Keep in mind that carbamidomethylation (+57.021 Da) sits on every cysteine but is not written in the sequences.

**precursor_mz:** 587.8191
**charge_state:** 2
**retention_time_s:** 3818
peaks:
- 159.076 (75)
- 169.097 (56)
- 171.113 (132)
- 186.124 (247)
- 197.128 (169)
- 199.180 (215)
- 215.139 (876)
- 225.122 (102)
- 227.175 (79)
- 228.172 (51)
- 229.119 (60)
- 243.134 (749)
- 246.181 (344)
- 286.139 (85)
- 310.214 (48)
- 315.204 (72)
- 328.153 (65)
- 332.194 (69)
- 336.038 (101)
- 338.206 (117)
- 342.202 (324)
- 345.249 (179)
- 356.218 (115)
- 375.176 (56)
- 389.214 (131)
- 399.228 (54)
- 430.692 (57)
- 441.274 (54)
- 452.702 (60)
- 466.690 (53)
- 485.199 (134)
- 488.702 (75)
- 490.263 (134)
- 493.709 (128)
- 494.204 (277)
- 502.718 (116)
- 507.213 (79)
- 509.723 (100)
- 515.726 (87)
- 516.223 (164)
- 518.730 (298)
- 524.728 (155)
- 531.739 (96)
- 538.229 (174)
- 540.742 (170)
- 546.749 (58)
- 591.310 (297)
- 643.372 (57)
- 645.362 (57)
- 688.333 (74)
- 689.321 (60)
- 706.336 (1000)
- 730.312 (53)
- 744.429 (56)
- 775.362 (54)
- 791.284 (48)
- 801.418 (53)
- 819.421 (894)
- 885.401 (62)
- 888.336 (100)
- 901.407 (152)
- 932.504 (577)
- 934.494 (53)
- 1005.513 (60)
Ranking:
* EIIIDTTGGQK (prob. 99%)
PTMs: none
Matched intensity: 55%
Backbone bonds with an ion: 7 of 10
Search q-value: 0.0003
Protein's organism: Aquifex aeolicus
Measured neutral mass: 1173.624 Da
Order not shown by the fragments: E1-I2, G9-K11
Peaks accounted for:
mz,ion
706.336,y7
819.421,y8
215.139,a2
243.134,b2
932.504,y9
342.202,int. IID
591.310,y6
199.180,int. II-CO
490.263,y5
389.214,y4
338.206,b3-H2O
356.218,b3
225.122,b2-H2O
227.175,int. II
159.076,int. TG
688.333,y7-H2O
332.194,y3
229.119,int. ID
801.418,y8-H2O

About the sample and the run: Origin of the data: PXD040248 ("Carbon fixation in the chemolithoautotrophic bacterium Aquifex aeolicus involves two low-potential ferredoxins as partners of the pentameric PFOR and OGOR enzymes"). The specimen is from Aquifex aeolicus. Cells lysed, total soluble and membrane proteins solubilised in 5% SDS, trypsin digested on S-Trap micro columns; nano-LC C18 (EASY-spray) on Q Exactive Plus, top-10 data-dependent acquisition, Proteome Discoverer/Sequest search. Sample details: strain: VF5; material: cells; medium: SME mineral medium with thiosulfate under H2/CO2; time: late exponential phase; extract: total protein extract (5% SDS), S-Trap digestion. The digest was prepared with trypsin. Fragment ions were generated by HCD.